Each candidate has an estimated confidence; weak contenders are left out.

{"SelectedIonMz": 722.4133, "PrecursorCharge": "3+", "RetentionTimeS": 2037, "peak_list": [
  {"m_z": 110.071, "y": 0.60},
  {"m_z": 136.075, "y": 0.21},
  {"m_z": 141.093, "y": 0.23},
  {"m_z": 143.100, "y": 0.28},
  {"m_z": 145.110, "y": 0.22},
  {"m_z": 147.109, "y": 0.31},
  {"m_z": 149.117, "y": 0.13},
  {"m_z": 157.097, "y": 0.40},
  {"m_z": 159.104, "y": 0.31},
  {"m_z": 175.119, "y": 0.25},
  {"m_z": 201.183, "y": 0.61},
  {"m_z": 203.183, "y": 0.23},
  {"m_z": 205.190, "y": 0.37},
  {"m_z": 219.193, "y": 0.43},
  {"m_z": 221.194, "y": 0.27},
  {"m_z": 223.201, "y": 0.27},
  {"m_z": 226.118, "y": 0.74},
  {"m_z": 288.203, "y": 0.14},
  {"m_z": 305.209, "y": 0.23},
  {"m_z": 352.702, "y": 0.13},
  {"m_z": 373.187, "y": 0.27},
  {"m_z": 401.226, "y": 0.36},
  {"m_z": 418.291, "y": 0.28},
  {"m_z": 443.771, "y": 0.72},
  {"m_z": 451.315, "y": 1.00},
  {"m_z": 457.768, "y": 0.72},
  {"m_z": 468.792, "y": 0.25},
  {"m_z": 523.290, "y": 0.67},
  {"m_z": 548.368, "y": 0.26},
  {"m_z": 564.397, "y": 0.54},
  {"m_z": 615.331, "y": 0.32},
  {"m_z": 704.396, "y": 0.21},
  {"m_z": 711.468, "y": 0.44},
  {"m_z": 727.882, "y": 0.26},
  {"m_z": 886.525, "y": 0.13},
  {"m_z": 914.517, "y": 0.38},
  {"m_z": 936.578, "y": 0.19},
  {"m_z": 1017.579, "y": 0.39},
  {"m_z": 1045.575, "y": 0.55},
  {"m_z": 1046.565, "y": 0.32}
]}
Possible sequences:
1. [iTRAQ8plex]-NREPLMPSPQFIK[iTRAQ8plex], 99%
PTMs: an iTRAQ 8-plex tag on the N-terminus and an iTRAQ 8-plex tag on K13
Formula: C84[13C]14H161N25[15N]2O25S
Share of listed intensity explained: 45%
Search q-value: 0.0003
Observed mass: 2164.218 Da
Interpreted peaks: y1 451.32, y2 564.40, y3 711.47, y5 936.58, y5++ 468.79, b3 704.40, b3++ 352.70, b4++ 401.23, b5++ 457.77, b6 1045.58, b6++ 523.29, b8++ 615.33, b10++ 727.88, a6 1017.58, internal-PQF 373.19, whole tag 305.21

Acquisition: The digestion used trypsin. The instrument was Q Exactive.